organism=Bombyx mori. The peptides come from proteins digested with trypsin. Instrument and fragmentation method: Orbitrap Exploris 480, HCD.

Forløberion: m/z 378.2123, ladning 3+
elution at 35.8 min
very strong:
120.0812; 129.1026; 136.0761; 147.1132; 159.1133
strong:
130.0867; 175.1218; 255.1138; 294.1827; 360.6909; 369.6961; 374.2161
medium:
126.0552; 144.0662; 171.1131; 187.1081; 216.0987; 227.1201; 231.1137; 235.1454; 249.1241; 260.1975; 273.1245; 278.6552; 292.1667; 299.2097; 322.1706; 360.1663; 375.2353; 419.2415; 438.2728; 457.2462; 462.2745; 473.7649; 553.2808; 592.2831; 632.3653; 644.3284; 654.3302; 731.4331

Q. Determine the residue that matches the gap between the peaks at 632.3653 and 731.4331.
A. The gap amounts to 99.0678; the matching residue is valine (V) at residue mass 99.0684.

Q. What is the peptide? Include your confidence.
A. SVTNVKDEIK (secure)

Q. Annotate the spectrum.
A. 129.10 y(1)-H2O, 130.09 y(1)-NH3, 147.11 y(1), 159.11 a(2), 187.11 b(2), 260.20 y(2), 473.76 y(8) 2+, 632.37 y(5), 731.43 y(6)

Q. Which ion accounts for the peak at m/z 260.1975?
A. At m/z 260.1975 the ion is y(2), which denotes the last 2 residues (IK), charge 1+.